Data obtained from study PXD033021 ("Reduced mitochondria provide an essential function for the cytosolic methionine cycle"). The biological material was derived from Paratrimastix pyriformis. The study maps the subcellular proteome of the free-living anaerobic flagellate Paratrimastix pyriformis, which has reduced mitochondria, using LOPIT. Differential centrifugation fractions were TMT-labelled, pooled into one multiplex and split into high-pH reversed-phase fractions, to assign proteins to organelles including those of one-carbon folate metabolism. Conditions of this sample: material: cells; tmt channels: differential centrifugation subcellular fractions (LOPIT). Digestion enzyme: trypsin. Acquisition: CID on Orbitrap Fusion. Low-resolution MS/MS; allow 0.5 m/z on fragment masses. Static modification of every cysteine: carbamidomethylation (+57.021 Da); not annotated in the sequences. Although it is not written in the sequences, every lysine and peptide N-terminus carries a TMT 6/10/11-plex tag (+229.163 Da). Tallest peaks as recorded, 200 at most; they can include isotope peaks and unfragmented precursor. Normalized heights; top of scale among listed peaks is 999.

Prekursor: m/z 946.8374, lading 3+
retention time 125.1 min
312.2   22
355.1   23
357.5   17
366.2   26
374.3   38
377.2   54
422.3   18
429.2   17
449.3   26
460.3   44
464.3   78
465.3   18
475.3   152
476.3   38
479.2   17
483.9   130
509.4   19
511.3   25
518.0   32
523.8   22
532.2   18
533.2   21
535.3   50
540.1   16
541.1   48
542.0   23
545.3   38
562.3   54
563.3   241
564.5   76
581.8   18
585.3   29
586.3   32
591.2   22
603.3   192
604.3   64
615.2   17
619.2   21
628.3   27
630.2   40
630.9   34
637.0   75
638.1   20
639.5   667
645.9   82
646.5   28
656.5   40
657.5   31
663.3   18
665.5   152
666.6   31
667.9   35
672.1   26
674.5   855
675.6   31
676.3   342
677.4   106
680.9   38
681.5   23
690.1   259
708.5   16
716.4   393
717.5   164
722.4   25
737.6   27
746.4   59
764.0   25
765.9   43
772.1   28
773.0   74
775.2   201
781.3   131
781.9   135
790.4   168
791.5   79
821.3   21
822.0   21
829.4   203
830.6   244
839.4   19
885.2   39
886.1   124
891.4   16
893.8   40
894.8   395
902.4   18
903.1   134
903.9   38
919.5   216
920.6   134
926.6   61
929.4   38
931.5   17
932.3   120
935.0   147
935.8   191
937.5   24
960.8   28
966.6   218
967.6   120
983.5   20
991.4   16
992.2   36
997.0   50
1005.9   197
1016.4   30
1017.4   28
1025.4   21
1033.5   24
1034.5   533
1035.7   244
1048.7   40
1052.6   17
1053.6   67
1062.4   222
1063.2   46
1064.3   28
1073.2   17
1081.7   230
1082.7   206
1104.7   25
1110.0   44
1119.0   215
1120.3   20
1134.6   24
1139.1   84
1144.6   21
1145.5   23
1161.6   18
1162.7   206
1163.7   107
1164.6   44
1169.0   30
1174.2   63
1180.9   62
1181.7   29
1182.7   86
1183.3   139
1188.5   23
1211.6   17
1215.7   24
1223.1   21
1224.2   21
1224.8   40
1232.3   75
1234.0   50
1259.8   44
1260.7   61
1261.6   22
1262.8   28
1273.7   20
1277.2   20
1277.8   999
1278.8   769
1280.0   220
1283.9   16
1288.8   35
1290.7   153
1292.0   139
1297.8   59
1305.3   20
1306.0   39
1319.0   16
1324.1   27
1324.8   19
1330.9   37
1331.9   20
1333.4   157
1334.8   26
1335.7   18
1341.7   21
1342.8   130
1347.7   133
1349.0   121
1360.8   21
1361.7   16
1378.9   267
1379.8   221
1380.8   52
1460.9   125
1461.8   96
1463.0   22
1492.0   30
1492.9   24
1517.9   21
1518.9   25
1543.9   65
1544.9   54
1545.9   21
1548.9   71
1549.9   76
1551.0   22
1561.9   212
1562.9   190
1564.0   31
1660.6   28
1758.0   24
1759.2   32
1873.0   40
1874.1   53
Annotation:
- 374.3: y3
- 377.2: b1
- 464.3: b2
- 465.3: b2 13C
- 475.3: y4
- 476.3: y4 13C
- 483.9: y8++
- 563.3: b3
- 603.3: y5
- 604.3: y5 13C
- 639.5: y11++
- 645.9: b9++
- 674.5: b10++
- 676.3: b4
- 677.4: b4 13C
- 690.1: y12++
- 716.4: y6
- 717.5: y6 13C
- 775.2: y14++
- 781.9: b12++
- 790.4: b5
- 791.5: b5 13C
- 829.4: y7
- 903.1: y16++
- 919.5: b6
- 920.6: b6 13C
- 966.6: y8
- 967.6: y8 13C
- 1005.9: b16++
- 1034.5: b7
- 1035.7: b7 13C
- 1062.4: b17++
- 1081.7: y9
- 1119.0: b18++
- 1139.1: y20++
- 1144.6: b8-H2O
- 1162.7: b8 or y10-H2O
- 1182.7: b19++
- 1277.8: y11
- 1278.8: y11 13C
- 1290.7: b9
- 1347.7: b10
- 1378.9: y12
- 1379.8: y12 13C
- 1460.9: b11
- 1461.8: b11 13C
- 1492.0: y13
- 1492.9: y13 13C
- 1548.9: y14
- 1549.9: y14 13C
- 1561.9: b12
- 1562.9: b12 13C
- 1758.0: b14
- 1759.2: b14 13C
- 1873.0: b15
- 1874.1: b15 13C
Hits:
#1 FSVLNEDQQGLTPVDHLLQTQAR [confident, 99%]
Share of listed intensity explained: 62%
Bonds covered: 18 of 22
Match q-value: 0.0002
Stretches of unproven order: P13-V14, Q21-R23